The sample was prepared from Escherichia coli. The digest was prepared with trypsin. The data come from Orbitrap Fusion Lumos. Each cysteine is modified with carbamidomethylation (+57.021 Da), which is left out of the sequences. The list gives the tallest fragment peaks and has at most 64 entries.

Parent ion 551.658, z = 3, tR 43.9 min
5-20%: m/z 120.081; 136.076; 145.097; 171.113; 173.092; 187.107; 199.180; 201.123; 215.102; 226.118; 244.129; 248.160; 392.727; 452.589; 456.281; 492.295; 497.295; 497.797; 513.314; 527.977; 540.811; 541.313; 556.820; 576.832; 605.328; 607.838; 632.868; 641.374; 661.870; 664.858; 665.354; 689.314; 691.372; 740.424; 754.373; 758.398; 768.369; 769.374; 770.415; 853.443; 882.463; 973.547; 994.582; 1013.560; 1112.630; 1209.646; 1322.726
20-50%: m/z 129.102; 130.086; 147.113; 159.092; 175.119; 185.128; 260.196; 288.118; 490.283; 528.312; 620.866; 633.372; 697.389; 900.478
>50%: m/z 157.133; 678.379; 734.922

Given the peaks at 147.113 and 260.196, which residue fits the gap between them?
Between the peaks lies a gap of 113.083, matching leucine or isoleucine (L/I), for which the residue mass is 113.084.

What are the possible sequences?
ALLDKVLPREEELK (0.99)

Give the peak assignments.
734.922 = y12^2, 678.379 = y11^2, 157.133 = a2, 185.128 = b2, 129.102 = y1-H2O, 260.196 = y2, 620.866 = y10^2, 697.389 = b12^2, 147.113 = y1, 490.283 = y12^3, 900.478 = y7, 130.086 = y1-NH3, 528.312 = y13^3 iso1, 1013.560 = y8, 527.977 = y13^3, 556.820 = y9^2, 244.129 = DK internal, 1112.630 = y9, 632.868 = b11^2, 754.373 = PREEEL internal, 456.281 = LDKV internal, 452.589 = y11^3, 882.463 = y7-H2O